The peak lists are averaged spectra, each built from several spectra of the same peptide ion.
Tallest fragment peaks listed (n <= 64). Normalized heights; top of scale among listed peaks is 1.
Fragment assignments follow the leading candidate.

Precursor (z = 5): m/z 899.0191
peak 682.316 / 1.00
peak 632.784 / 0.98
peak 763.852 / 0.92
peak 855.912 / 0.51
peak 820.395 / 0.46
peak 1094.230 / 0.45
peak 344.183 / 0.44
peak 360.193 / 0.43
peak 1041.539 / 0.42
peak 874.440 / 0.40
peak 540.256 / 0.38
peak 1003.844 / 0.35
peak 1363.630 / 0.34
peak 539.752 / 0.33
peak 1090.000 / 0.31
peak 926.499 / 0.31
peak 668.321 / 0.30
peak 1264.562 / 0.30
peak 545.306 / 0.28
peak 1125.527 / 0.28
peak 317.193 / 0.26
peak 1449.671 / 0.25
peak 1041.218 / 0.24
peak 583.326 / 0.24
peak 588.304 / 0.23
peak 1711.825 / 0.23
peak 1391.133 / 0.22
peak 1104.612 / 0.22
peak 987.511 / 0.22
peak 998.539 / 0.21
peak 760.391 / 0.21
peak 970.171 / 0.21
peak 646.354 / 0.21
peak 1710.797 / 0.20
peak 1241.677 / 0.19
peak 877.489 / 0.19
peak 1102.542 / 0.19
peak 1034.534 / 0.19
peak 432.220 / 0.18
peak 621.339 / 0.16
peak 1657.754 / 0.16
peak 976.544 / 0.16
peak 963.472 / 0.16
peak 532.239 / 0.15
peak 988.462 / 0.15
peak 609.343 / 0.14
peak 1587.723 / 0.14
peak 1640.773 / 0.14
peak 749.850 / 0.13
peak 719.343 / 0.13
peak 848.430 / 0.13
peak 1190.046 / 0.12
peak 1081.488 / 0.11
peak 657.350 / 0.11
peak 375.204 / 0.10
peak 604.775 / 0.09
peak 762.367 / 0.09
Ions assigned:
- y3 +AAR, 317.193
- y4 +D, 432.220
- y5 +I, 545.306
- y6 +T, 646.354
- y7 +N, 760.391
- y8 +N, 874.440
- y9 +I, 987.511
- y10 +D, 1102.542
- y13 +SME, 1449.671
- y15 +AH, 1657.754
- y20^2, 1090.000
- y21^2 +A, 1125.527
- y22^2 +E, 1190.046
- y26^2, 1391.133
- b4, 588.304
- b5 +M, 719.343
- b7 +ML, 963.472
- b8^2 +D, 539.752
- b10 +EG, 1264.562
- b10^2, 632.784
- b11 +V, 1363.630
- b11^2, 682.316
- b12^2 +Y, 763.852
- b13^2 +L, 820.395
- b14 +A, 1710.797
- b14^2, 855.912
- y20-NH3^2, 1081.488
- int. PSAFE, 532.239
- b8^2+i, 540.256
- b14+i, 1711.825
Peptide: RFFHMMLDEGVYLAPSAFEAGFMSVAHSMEDINNTIDAAR (firm, 99%)
Molecular formula: C198H296N52O60S4
Calculated mass: 4490.0592 Da
Protein: Glutamate-1-semialdehyde 2,1-aminomutase (hemL, P23893)
Position in protein: 381-420
Taxon: Escherichia coli

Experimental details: The material is from Escherichia coli. MS2 fragmentation method: HCD.